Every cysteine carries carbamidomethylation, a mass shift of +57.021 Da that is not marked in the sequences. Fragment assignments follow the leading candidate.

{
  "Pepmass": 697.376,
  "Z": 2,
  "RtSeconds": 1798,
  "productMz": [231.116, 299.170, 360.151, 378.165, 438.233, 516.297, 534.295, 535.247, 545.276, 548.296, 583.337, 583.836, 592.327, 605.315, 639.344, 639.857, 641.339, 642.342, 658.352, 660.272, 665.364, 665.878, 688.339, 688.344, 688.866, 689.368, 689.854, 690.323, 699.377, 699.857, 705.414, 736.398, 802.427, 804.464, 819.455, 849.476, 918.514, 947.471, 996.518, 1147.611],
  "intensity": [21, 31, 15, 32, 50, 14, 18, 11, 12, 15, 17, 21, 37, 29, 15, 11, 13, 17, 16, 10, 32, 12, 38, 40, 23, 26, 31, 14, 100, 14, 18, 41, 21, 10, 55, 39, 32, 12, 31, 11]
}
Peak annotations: y3 +YQK at 438.233 | y5 +NI at 665.364 | y6 +A at 736.398 | y7 +I at 849.476 | y8 +M(+15.99) at 996.518 | y9²⁺ +V at 548.296 | y10²⁺ +N at 605.315 | b3 +LAN at 299.170 | b5 +VM(+15.99) at 545.276 | b6 +I at 658.352 | y4-NH3 at 534.295 | y9-CH4SO²⁺ at 516.297 | b6-NH3 at 641.339 | parent-NH3²⁺ at 688.866 | parent-NH3²⁺ M+1 at 689.368
Likeliest peptide: LANVM(+15.99)IANIYQK [0.99]
PTMs: oxidation on M5
Formula: C62H104N16O18S
Calculated mass: 1392.7435 Da
Matched intensity: 39%
Measured neutral mass: 1392.737 Da
Likely interfering peptide: FTEVVNLGTTSVK (2+, m/z 697.88): b3 at 378.165 | y6 at 592.327 | y7 at 705.414 | y8 at 819.455

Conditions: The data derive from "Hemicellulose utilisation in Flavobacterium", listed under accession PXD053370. The analysed material came from Flavobacterium sp. F52. The sample: strain: DSM2064 (UW101); material: whole cells; medium: minimal A medium with glucose. Enzyme: trypsin. The peptides were measured on Orbitrap Fusion.